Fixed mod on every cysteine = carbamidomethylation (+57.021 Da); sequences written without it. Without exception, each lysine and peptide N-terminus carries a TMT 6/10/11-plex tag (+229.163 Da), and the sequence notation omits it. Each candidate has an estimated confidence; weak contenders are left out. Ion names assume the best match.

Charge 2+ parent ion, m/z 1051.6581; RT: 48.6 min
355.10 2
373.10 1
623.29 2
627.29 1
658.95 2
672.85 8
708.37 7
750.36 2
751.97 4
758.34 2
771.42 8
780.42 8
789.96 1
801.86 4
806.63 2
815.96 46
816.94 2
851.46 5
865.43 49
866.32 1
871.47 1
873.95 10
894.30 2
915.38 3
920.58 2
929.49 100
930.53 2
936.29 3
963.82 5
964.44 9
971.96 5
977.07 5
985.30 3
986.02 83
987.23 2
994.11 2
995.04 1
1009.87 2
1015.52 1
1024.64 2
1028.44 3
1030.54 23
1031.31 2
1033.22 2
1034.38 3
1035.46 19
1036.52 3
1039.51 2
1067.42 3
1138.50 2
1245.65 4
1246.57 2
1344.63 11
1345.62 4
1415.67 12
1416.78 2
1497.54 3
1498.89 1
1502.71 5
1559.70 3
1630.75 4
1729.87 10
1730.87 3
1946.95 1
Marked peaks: 929.49 b14²⁺; 986.02 b15²⁺; 865.43 b13²⁺; 815.96 b12²⁺; 1035.46 b5; 1415.67 b9; 1344.63 b8; 1729.87 b13; 964.44 b4; 780.42 b11²⁺; 672.85 b8²⁺; 708.37 b9²⁺; 851.46 b3; 1502.71 b10; 1245.65 b7; 751.97 b10²⁺; 1630.75 b12; 1345.62 b8 iso1; 1036.52 b5 iso1; 1067.42 y11; 1730.87 b13 iso1; 1559.70 b11; 1138.50 y12; 758.34 y8; 1246.57 b7 iso1; 1416.78 b9 iso1; 750.36 b2; 373.10 y3
Proposed sequence: YKTIAPLVASGAVQLI
Conf.: 99%
Close rivals: n/a
Mods: only the fixed ones
Chemical formula: C93[13C]8H170N20[15N]2O25
Monoisotopic mass: 2101.2917 Da
Matched intensity: 78%
Bonds covered: 13 of 15
From protein: DNA replication complex GINS protein SLD5 (GINS4, Q9BRT9)
Location: 208-223
Order not fixed by the main ion series: Y1-K2, P6-L7

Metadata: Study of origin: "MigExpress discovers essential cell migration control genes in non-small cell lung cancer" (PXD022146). Sample: Homo sapiens. The sample: material: cultured cells (cell lysate); medium: RPMI with 10% FBS. The digesting enzyme was trypsin. Instrument: Orbitrap Fusion Lumos, CID. Fragments were measured at unit resolution, so match them within 0.5 m/z.